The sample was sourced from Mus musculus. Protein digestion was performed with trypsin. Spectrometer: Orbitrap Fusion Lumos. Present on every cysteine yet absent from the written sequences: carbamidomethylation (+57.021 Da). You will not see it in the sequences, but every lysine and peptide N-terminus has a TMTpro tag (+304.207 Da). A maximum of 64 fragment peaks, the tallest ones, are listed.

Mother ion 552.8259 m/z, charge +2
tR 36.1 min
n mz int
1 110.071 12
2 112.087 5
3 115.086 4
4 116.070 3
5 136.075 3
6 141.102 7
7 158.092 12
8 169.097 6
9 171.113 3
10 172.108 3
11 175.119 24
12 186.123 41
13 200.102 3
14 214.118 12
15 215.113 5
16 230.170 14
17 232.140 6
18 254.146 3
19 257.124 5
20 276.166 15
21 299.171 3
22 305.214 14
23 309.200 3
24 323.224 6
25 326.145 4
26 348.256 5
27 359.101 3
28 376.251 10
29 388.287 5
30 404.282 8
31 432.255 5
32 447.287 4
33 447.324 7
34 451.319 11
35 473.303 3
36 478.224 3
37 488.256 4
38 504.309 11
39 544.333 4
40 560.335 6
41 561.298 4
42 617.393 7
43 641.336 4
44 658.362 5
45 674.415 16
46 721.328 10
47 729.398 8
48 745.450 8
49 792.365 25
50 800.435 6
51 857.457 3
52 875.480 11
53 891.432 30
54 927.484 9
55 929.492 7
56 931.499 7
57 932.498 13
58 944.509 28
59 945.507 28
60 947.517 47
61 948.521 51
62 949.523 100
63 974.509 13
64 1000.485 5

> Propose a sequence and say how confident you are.
AAGLGAQGR (prob. 99%)

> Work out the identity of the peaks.
112.087 (immonium R-NH3), 158.092 (y1-NH3), 175.119 (y1), 215.113 (y2-NH3), 232.140 (y2), 305.214 (tag ion), 348.256 (a1), 376.251 (b1), 447.287 (b2), 488.256 (y5), 504.309 (b3), 617.393 (b4), 641.336 (y7-NH3), 658.362 (y7), 674.415 (b5), 729.398 (y8), 745.450 (b6)

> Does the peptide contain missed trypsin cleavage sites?
No missed sites.